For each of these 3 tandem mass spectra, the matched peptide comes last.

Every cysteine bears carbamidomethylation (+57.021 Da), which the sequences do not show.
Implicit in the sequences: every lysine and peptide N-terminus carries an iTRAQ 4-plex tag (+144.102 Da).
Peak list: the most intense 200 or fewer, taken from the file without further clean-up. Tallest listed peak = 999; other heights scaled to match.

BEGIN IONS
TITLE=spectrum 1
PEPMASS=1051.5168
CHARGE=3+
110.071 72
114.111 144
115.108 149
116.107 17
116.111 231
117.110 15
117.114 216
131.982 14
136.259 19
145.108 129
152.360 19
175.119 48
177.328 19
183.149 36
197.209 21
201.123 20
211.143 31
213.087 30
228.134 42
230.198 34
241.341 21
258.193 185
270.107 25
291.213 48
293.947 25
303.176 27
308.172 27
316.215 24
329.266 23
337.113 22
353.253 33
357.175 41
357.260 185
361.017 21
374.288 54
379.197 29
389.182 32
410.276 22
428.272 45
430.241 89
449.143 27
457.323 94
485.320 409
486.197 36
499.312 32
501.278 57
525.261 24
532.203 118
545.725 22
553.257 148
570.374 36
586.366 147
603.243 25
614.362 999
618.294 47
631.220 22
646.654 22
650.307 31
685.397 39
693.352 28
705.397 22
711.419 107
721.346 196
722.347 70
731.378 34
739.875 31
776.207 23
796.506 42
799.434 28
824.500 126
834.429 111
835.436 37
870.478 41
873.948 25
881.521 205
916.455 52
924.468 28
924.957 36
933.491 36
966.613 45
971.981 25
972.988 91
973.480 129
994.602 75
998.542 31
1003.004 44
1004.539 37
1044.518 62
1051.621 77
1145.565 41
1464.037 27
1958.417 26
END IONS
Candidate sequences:
#1 YMNPAIVAPDGFDIIDMTAGGQINSNQR, 99%
Precursor mass error: +3.1 ppm
Order not fixed by the main ion series: M2-N3, P9-M17, G21-Q22, N24-N26
Interpreted peaks: tag reporter (114.111); tag reporter (115.108); tag reporter (116.107); tag reporter (116.111); tag reporter (117.110); tag reporter (117.114); cleaved tag (145.108); y1 (175.119); y2 (303.176); b1 (308.172); a3 (525.261); b3 (553.257); y5 (618.294); b4 (650.307); a5 (693.352); b5 (721.346); b5 13C (722.347); y6 (731.378); b6 (834.429); b6 13C (835.436); y8 (916.455); b7 (933.491); y9 (973.480); b8 (1004.539); y10 (1044.518); y11 (1145.565)

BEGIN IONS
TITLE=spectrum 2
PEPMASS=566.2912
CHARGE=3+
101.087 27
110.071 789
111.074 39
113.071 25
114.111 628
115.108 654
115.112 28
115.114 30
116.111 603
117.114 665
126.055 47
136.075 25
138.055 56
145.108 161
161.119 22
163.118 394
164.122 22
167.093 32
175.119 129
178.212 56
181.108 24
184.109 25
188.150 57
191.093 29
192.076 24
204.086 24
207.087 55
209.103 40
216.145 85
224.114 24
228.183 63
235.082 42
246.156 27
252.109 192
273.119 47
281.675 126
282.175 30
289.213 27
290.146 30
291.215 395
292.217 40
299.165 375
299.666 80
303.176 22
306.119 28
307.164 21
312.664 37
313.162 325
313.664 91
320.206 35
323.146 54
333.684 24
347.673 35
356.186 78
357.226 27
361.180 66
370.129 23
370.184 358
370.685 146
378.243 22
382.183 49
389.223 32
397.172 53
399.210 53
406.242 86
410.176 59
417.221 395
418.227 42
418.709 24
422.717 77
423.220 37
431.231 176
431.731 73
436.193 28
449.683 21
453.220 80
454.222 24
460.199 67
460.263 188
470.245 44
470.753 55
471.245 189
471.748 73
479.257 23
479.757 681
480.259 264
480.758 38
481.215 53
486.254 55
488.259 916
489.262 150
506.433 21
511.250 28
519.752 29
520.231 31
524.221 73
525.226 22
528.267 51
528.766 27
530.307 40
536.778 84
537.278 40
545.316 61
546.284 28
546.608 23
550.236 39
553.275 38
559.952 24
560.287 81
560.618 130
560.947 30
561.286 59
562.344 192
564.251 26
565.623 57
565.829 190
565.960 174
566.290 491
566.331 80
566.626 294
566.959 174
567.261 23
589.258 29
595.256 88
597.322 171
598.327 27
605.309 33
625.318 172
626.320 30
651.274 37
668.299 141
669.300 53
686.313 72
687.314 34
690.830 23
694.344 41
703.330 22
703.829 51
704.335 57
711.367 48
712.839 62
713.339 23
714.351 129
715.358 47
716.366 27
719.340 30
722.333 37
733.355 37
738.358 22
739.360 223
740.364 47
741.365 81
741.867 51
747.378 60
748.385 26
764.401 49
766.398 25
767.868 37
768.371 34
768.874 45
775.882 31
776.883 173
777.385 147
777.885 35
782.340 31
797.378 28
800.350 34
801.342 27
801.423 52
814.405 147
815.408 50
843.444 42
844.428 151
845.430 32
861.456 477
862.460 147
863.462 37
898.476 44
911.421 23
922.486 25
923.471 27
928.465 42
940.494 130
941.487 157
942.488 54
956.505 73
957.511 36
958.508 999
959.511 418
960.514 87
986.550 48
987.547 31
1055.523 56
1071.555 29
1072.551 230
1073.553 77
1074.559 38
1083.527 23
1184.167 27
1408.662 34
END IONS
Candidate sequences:
#1 ASNAHNPPSDRDK, 99%
Precursor mass error: -0.9 ppm
Order not fixed by the main ion series: S9-D10
Interpreted peaks: H immonium (110.071); H immonium 13C (111.074); tag reporter (114.111); tag reporter (115.108); tag reporter (115.112); tag reporter (115.114); tag reporter (116.111); tag reporter (117.114); cleaved tag (145.108); AH-CO internal (181.108); a1 (188.150); AH internal (209.103); b1 (216.145); HN-CO internal (224.114); HN internal (252.109); SNA internal (273.119); y3++ (281.675); y3++ 13C (282.175); y1 (291.215); y1 13C (292.217); b2 (303.176); b5++ (313.162); b5++ 13C (313.664); NAH internal (323.146); b6-H2O++ (361.180); b6++ (370.184); b6++ 13C (370.685); a3 (389.223); PPSD internal (397.172); b3-H2O (399.210); y2 (406.242); SNAH internal (410.176); b3 (417.221); b3 13C (418.227); b7++ (418.709); y6-NH3++ (422.717); y6-NH3++ 13C (423.220); y6++ (431.231); y6++ 13C (431.731); a4 (460.263); b4-H2O (470.245); y7-H2O++ (470.753); y7-NH3++ (471.245); y7-NH3++ 13C (471.748); y7++ (479.757); y7++ 13C (480.259); y7++ 13C2 (480.758); b4 (488.259); b4 13C (489.262); y8-NH3++ (528.267); y8-NH3++ 13C (528.766); y8++ (536.778); y8++ 13C (537.278); y3-NH3 (545.316); PPSDR internal (553.275); parent-H2O+++ (560.287); parent-NH3+++ (560.618); parent-NH3+++ 13C (560.947); parent-NH3+++ 13C2 (561.286); y3 (562.344); parent+++ (566.290); parent+++ 13C (566.626); parent+++ 13C2 (566.959); a5 (597.322); a5 13C (598.327); y9++ (605.309); b5 (625.318); b5 13C (626.320); PPSDRD internal (668.299); PPSDRD internal 13C (669.300); b12++ (703.829); b12++ 13C (704.335); a6 (711.367); b6-NH3 (722.333); b6 (739.360); b6 13C (740.364); y12++ (741.365); y12++ 13C (741.867); y5-NH3 (747.378); y5-NH3 13C (748.385); y5 (764.401); y6-H2O (843.444); y6-NH3 (844.428); y6-NH3 13C (845.430); y6 (861.456); y6 13C (862.460); y6 13C2 (863.462); y7-H2O (940.494); y7-NH3 (941.487); y7-NH3 13C (942.488); y7 (958.508); y7 13C (959.511); y7 13C2 (960.514); y8-NH3 (1055.523); y8 (1072.551); y8 13C (1073.553); y8 13C2 (1074.559)

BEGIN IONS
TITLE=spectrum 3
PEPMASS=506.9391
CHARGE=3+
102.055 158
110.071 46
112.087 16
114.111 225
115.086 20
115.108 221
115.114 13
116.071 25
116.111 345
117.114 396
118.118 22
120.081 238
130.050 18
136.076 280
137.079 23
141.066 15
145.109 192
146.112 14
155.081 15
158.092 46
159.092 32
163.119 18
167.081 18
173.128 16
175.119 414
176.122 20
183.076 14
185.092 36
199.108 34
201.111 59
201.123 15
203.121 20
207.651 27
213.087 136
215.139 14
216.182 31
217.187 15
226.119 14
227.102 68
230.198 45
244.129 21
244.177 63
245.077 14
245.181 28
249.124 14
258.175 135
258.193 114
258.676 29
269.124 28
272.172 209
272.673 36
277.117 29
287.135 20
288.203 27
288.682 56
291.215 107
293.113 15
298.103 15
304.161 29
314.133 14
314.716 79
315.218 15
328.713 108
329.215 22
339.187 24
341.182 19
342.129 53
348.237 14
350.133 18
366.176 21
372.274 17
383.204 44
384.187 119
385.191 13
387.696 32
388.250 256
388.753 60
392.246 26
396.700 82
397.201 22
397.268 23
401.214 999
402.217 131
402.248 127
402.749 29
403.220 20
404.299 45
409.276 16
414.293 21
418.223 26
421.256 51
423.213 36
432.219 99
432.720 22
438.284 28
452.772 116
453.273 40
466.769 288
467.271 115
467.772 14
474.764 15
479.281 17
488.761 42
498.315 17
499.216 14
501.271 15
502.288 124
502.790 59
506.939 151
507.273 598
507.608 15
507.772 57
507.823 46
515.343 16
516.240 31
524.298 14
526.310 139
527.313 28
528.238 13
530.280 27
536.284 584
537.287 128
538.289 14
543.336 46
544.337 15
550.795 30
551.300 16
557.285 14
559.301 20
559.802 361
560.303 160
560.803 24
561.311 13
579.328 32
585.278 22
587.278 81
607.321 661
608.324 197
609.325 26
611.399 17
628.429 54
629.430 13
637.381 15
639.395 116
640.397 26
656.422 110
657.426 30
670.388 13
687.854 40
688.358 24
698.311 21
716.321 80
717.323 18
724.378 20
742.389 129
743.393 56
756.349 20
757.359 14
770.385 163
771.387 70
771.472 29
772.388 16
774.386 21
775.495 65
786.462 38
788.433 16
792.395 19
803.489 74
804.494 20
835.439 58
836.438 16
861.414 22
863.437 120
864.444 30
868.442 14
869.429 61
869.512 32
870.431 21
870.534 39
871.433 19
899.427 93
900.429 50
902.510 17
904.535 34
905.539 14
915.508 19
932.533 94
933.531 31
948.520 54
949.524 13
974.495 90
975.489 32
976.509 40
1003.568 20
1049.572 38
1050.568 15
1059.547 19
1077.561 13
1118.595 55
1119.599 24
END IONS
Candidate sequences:
#1 LRELFEADPER, 99%
Precursor mass error: -0.3 ppm
Order not fixed by the main ion series: none
Interpreted peaks: E immonium (102.055); R-NH3 immonium (112.087); tag reporter (114.111); tag reporter (115.108); tag reporter (115.114); tag reporter (116.111); tag reporter (117.114); tag reporter 13C (118.118); F immonium (120.081); cleaved tag (145.109); cleaved tag 13C (146.112); y1-NH3 (158.092); y1 (175.119); y1 13C (176.122); DP-CO internal (185.092); PE-CO internal (199.108); y3++ (201.111); b2++ (207.651); DP internal (213.087); PE internal (227.102); a1 (230.198); FE-CO internal (249.124); b1 (258.193); b3++ (272.172); b3++ 13C (272.673); FE internal (277.117); y2-NH3 (287.135); y2 (304.161); b4++ (328.713); b4++ 13C (329.215); DPE internal (342.129); y3-H2O (383.204); y3-NH3 (384.187); y3-NH3 13C (385.191); b2-NH3 (397.268); y3 (401.214); y3 13C (402.217); b5++ (402.248); b5++ 13C (402.749); y3 13C2 (403.220); b2 (414.293); b6++ (466.769); b6++ 13C (467.271); b6++ 13C2 (467.772); y4-NH3 (499.216); b7++ (502.288); b7++ 13C (502.790); parent+++ (506.939); a3 (515.343); y4 (516.240); b3-NH3 (526.310); b3-NH3 13C (527.313); b3 (543.336); b3 13C (544.337); b8-H2O++ (550.795); b8-H2O++ 13C (551.300); b8++ (559.802); b8++ 13C (560.303); b8++ 13C2 (560.803); y5 (587.278); a4 (628.429); a4 13C (629.430); b4-NH3 (639.395); b4-NH3 13C (640.397); b4 (656.422); b4 13C (657.426); y6-H2O (698.311); y6 (716.321); y6 13C (717.323); a5 (775.495); b5-NH3 (786.462); b5 (803.489); b5 13C (804.494); a6 (904.535); a6 13C (905.539); b6-NH3 (915.508); b6 (932.533); b6 13C (933.531); b7 (1003.568); b8 (1118.595); b8 13C (1119.599)

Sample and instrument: The sample derives from Mus musculus. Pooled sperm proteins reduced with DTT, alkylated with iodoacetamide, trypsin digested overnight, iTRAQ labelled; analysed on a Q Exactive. Conditions of this sample: material: sperm; itraq mix: Cmtm4 knockout and wild type. The digest was prepared with trypsin. The instrument used was Q Exactive.